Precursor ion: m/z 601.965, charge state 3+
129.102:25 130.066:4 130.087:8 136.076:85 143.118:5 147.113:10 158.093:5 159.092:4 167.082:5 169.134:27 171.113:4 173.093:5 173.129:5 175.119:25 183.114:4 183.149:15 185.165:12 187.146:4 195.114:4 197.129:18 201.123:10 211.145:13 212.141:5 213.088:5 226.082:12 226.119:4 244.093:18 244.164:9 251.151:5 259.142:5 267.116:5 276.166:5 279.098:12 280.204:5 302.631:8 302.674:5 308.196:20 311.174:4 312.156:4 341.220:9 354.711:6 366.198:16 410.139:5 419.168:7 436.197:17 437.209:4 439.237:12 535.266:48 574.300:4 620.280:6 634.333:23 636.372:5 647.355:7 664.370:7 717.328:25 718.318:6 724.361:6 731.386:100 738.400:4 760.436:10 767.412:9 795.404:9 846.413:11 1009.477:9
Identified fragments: y1 +R (175.119), y2 +T (276.166), y3 +C(+57.02) (436.197), y4 +V (535.266), y5 +V (634.333), y6 +P (731.386), y6^2 (366.198), y7 +D (846.413), y8 +Y (1009.477), y12^2 (724.361), b2 +EN (244.093), b6 (664.370), b7 +M (795.404), y1-NH3 (158.093), y2-NH3 (259.142), y3-NH3 (419.168), b2-H2O (226.082), a6 (636.372), a7 (767.412), int(PV-CO) (169.134), int(LP-CO) (183.149), int(PP) (195.114), int(PV) (197.129), int(LP) (211.145), int(DP) (213.088), int(YD) (279.098), int(LPP) (308.196), int(DPV) (312.156), int(MYD) (410.139), int(PPLM) (439.237), int(PPLMYD) (717.328), Y immonium (136.076)
Peptide candidates:
- ENLPPLMYDPVVC(+57.02)TR: 0.99
Formula: C79H126N20O24S2; Calculated mass: 1802.8695 Da; Backbone bonds with an ion: 11 of 14; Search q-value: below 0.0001; Organism: Echinococcus multilocularis; Neutral mass: 1802.873 Da; Order not shown by the fragments: E1-N2, P4-L6

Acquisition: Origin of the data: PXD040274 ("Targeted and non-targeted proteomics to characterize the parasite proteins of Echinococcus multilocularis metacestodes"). Biological source: Echinococcus multilocularis. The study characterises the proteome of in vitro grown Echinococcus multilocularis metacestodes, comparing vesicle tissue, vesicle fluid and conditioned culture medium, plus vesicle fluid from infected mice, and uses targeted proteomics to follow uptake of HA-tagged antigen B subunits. Cleaved with trypsin. Fragment ions were generated by HCD.